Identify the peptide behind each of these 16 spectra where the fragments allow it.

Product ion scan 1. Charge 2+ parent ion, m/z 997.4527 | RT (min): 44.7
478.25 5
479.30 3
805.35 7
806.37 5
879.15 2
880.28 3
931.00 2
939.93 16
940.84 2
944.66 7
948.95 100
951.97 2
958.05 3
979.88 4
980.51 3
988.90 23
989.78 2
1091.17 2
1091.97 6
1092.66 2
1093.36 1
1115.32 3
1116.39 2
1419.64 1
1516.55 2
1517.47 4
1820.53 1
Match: (+229.16)-HTGPNS(+79.97)PDTANDGFVR, tentative, 55%; else (+229.16)-HT(+79.97)GPNSPDTANDGFVR, speculative, 5%
Precursor neutral mass: 1992.891 Da
Matched peaks (first sequence): 948.95 [parent-H3PO4²⁺], 805.35 [b6-H3PO4], 806.37 [b6-H3PO4 isotope], 478.25 [y4], 1115.32 [b8], 1091.17 [y10], 1116.39 [b8 isotope], 879.15 [y8], 1516.55 [b12]

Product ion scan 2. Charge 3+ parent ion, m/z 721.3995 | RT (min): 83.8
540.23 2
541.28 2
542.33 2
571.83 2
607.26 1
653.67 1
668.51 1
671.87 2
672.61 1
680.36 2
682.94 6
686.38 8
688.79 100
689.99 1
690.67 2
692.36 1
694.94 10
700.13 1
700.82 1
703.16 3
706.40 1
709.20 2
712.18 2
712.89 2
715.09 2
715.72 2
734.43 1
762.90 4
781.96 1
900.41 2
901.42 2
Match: (+229.16)-QIS(+79.97)FK(+229.16)AEVNSSGK(+229.16), tentative, 40%; else (+229.16)-QISFK(+229.16)AEVNSS(+79.97)GK(+229.16), speculative, 10%
Precursor neutral mass: 2161.177 Da
Matched peaks (first sequence): 688.79 [parent-H3PO4³⁺], 762.90 [y10²⁺], 671.87 [b7²⁺]

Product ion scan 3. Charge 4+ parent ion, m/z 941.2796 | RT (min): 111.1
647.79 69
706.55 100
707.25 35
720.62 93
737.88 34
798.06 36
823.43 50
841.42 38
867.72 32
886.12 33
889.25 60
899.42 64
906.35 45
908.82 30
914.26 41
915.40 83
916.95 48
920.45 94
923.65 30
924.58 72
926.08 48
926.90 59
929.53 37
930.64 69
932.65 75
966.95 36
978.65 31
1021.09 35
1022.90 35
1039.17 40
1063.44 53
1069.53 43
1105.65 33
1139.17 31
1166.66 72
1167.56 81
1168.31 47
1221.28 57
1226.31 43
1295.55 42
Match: (+229.16)-MNIPSTSPWSVPLPLATVFTVPSPAPEVQLK(+229.16), tentative, 50%
Precursor neutral mass: 3761.089 Da
Matched peaks: 1167.56 [y20²⁺]

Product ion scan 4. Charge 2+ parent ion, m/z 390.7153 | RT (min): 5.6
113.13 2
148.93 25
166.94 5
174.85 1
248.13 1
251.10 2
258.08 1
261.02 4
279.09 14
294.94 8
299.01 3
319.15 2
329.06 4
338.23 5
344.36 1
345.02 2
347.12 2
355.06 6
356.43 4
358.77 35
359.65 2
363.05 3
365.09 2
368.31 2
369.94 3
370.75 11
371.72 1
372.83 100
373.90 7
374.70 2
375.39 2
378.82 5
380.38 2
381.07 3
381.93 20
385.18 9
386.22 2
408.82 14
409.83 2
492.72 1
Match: none found
Precursor neutral mass: 779.416 Da

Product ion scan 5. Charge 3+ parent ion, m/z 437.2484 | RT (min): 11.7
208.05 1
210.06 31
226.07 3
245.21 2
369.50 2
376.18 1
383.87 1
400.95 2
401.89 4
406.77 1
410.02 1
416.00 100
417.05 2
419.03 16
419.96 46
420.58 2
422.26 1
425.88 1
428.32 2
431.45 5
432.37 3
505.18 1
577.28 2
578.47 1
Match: not identified
Precursor neutral mass: 1308.723 Da

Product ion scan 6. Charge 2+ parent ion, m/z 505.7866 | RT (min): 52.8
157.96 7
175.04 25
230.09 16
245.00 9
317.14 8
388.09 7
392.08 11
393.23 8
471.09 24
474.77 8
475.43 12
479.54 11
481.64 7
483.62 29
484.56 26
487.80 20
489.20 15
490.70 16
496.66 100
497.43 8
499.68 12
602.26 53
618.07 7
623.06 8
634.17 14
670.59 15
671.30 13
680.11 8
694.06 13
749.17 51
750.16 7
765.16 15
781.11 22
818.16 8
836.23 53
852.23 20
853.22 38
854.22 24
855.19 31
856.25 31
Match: (+229.16)-M(+15.99)VFAAAR, fair, 65%
Precursor neutral mass: 1009.559 Da
Matched peaks: 496.66 [parent-H2O²⁺], 836.23 [b6], 175.04 [y1], 765.16 [b5], 634.17 [y6], 694.06 [b4], 623.06 [b3], 317.14 [y3], 818.16 [b6-H2O], 157.96 [y1-NH3], 388.09 [y4]

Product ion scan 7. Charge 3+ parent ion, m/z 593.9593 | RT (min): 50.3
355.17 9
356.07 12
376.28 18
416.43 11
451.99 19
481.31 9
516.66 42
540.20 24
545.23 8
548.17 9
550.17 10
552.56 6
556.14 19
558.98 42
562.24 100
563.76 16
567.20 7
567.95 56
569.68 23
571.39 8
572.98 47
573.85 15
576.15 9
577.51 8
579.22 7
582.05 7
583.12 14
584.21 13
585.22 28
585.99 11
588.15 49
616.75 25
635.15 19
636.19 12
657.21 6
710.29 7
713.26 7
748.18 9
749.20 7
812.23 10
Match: unidentified
Precursor neutral mass: 1778.856 Da

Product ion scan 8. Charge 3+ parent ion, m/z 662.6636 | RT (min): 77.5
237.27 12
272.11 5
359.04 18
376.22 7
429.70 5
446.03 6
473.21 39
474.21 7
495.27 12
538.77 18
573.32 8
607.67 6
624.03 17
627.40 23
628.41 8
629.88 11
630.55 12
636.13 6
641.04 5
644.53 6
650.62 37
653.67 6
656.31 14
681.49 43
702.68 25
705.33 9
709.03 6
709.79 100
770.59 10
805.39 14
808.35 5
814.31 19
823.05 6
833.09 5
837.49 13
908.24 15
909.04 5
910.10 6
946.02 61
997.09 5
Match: (+229.16)-SVSGASTGLSSS(+79.97)PLSSPR, fair, 80%; else (+229.16)-SVSGASTGLSS(+79.97)SPLSSPR, speculative, 5%
Precursor neutral mass: 1984.969 Da
Matched peaks (first sequence): 814.31 [b15²⁺], 538.77 [b10²⁺], 359.04 [y3], 656.31 [y6], 805.39 [y7-H2O or b15-H2O²⁺], 495.27 [b9²⁺], 573.32 [b11-H2O²⁺], 272.11 [y2]

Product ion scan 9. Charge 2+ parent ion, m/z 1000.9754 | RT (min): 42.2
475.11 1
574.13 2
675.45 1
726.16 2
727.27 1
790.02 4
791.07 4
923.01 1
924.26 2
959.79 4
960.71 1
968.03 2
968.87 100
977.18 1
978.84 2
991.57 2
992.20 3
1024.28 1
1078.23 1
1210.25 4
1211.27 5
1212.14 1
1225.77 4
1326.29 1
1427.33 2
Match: no confident match
Precursor neutral mass: 1999.936 Da

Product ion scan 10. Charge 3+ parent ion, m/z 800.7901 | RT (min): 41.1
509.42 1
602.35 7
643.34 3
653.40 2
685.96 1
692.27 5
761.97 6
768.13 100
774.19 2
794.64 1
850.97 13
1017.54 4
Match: (+229.16)-DK(+229.16)VTDGISK(+229.16)S(+79.97)PEK(+229.16), tentative, 55%; else (+229.16)-DK(+229.16)VTDGIS(+79.97)K(+229.16)SPEK(+229.16), speculative, 5%
Precursor neutral mass: 2399.348 Da
Matched peaks (first sequence): 768.13 [parent-H3PO4³⁺], 850.97 [b10-H3PO4²⁺], 602.35 [y3], 692.27 [y8²⁺], 1017.54 [b5]

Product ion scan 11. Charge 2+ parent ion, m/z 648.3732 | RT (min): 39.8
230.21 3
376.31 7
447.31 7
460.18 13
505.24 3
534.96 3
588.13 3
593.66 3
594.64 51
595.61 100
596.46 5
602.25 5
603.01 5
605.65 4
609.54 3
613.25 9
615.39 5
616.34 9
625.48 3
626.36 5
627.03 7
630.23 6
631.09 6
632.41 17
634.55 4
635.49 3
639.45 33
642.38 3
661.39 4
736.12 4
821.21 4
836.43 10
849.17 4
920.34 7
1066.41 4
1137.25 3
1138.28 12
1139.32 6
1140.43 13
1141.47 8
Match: (+229.16)-GSTC(+57.02)TIAK(+229.16), good, 85%
Modified residues: a TMT 6/10/11-plex tag on the N-terminus, carbamidomethylation on C4 and a TMT 6/10/11-plex tag on K8
Explained intensity: 15%
Bond coverage: 4 of 7
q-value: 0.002
Precursor neutral mass: 1294.732 Da
Residues whose order the peaks leave open: S2-C4, I6-A7
Matched peaks: 639.45 [parent-H2O²⁺], 376.31 [y1], 920.34 [b7], 661.39 [y4], 736.12 [b5], 505.24 [y7²⁺]

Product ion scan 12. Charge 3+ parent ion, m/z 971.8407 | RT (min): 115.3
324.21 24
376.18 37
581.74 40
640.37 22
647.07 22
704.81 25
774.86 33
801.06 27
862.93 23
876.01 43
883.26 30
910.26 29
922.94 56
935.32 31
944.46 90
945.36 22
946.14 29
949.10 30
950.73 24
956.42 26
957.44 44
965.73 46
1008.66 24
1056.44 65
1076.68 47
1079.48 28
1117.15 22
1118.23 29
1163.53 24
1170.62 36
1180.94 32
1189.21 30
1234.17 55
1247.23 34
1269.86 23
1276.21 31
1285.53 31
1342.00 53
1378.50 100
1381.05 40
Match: unidentified
Precursor neutral mass: 2912.500 Da

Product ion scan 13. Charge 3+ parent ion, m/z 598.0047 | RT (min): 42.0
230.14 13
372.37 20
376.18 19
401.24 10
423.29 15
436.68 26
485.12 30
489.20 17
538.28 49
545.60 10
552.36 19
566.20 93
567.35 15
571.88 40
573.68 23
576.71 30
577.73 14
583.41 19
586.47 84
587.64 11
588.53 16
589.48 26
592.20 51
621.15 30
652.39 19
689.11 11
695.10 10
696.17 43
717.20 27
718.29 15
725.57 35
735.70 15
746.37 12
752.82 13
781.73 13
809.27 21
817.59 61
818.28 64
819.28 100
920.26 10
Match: (+229.16)-ATWETERAELK(+229.16), firm, 99%
Modified residues: a TMT 6/10/11-plex tag on the N-terminus and a TMT 6/10/11-plex tag on K11
Explained intensity: 30%
Bond coverage: 8 of 10
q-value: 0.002
Precursor neutral mass: 1790.992 Da
Residues whose order the peaks leave open: W3-E4, A8-E9
Matched peaks: 818.28 [b5], 592.20 [parent-H2O³⁺], 538.28 [y7²⁺], 696.17 [y9²⁺], 717.20 [b4], 552.36 [b7²⁺], 376.18 [y1], 652.39 [b9²⁺], 489.20 [y2], 423.29 [y5²⁺], 718.29 [b4 isotope], 746.37 [y10²⁺]

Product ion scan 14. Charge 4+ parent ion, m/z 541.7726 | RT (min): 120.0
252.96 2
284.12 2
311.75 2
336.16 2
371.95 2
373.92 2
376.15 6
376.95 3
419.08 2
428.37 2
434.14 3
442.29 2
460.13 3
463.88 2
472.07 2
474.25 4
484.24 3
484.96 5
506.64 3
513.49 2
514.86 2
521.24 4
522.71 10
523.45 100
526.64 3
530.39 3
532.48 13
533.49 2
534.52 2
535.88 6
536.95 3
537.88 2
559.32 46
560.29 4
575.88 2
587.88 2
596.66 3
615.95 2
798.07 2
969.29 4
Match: unknown
Precursor neutral mass: 2163.061 Da

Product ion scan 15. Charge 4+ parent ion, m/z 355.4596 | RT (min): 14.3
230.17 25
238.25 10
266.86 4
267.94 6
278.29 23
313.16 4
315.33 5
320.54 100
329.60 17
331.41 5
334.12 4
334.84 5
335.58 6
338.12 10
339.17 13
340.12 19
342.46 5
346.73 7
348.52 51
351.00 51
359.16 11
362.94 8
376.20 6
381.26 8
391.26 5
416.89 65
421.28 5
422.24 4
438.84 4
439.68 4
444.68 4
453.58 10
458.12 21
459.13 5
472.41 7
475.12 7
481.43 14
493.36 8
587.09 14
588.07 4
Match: (+229.16)-EVEHYRK(+229.16), good, 85%
Modified residues: a TMT 6/10/11-plex tag on the N-terminus and a TMT 6/10/11-plex tag on K7
Explained intensity: 47%
Bond coverage: 5 of 6
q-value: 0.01
Precursor neutral mass: 1417.809 Da
Residues whose order the peaks leave open: Y5-R6
Matched peaks: 416.89 [y4²⁺], 351.00 [parent-H2O⁴⁺], 348.52 [b6³⁺ or y3²⁺], 278.29 [y4³⁺], 458.12 [b2], 481.43 [y5²⁺], 587.09 [b3], 359.16 [b1], 362.94 [b4²⁺], 376.20 [y1], 459.13 [b2 isotope], 588.07 [b3 isotope]

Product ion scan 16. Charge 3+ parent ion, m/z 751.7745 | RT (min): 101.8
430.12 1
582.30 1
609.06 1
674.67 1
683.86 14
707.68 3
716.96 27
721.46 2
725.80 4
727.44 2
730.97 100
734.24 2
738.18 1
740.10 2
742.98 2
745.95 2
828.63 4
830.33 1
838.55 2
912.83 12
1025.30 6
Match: not identified
Precursor neutral mass: 2252.302 Da

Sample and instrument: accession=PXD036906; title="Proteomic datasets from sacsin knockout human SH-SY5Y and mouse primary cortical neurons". Origin (species): Mus musculus. enzyme=trypsin. Precursor fragmentation: CID. Fragment masses are of low resolution, good to about 0.5 m/z.